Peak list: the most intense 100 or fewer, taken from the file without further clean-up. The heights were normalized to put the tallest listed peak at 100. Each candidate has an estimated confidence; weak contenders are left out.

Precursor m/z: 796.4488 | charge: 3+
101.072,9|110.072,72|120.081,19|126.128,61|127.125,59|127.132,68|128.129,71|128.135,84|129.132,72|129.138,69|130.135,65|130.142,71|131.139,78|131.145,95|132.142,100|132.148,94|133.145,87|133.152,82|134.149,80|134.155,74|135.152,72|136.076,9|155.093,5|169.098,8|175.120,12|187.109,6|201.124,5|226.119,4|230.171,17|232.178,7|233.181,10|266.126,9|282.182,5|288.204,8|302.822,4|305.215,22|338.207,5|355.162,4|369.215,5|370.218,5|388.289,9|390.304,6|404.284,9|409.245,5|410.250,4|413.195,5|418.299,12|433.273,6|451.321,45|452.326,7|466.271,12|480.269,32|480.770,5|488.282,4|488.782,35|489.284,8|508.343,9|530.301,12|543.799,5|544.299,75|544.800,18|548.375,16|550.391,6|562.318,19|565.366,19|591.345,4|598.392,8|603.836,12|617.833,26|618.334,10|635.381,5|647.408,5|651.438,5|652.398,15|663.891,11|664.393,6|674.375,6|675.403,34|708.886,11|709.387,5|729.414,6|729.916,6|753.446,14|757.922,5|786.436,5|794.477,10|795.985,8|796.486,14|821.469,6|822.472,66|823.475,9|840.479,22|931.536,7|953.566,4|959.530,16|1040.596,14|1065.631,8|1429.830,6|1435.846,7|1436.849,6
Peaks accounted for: [(451.321, "y1 +K[+304.2071]"), (508.343, "y2 +G"), (565.366, "y3 +G"), (652.398, "y4 +S"), (753.446, "y5 +T"), (840.479, "y6 +S"), (953.566, "y7 +L"), (1040.596, "y8 +S"), (433.273, "b1 +[+304.2071]-Q"), (562.318, "b2 +E"), (675.403, "b3 +L"), (822.472, "b4 +F"), (959.530, "b5 +H"), (480.269, "b5²⁺"), (544.299, "b6²⁺ +Q"), (617.833, "b7²⁺ +F"), (674.375, "b8²⁺ +I"), (708.886, "b9-H2O²⁺"), (647.408, "a3"), (794.477, "a4"), (931.536, "a5"), (201.124, "internal-IS"), (266.126, "internal-HQ"), (413.195, "internal-FHQ"), (101.072, "Q immonium"), (110.072, "H immonium"), (120.081, "F immonium"), (305.215, "cleaved tag"), (126.128, "tag reporter"), (127.125, "tag reporter"), (127.132, "tag reporter"), (128.129, "tag reporter"), (128.135, "tag reporter"), (129.132, "tag reporter"), (129.138, "tag reporter"), (130.135, "tag reporter"), (130.142, "tag reporter"), (131.139, "tag reporter"), (131.145, "tag reporter"), (132.142, "tag reporter"), (132.148, "tag reporter"), (133.145, "tag reporter"), (133.152, "tag reporter"), (134.149, "tag reporter"), (134.155, "tag reporter"), (135.152, "tag reporter"), (452.326, "y1 13C"), (480.770, "b5²⁺ 13C"), (544.800, "b6²⁺ 13C"), (618.334, "b7²⁺ 13C"), (709.387, "b9-H2O²⁺ 13C"), (823.475, "b4 13C")]
Proposed peptide: [+304.2071]-QELFHQFISLSTSGGK[+304.2071]
Chance of being right: 0.99
Alternative assignments: none found
PTMs: a TMTpro tag on the N-terminus and a TMTpro tag on K16
Chemical formula: C96[13C]14H173N23[15N]4O31
Precursor mass error: +4.3 ppm
From protein: HEAT repeat-containing protein 1 (Heatr1, G3X9B1)
Precursor neutral mass: 2386.325 Da

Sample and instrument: Taxon: Mus musculus. Sample conditions: run type: fraction series; material: liver; fraction: 22. The protease here was trypsin. Data were collected with HCD fragmentation on Orbitrap Exploris 480.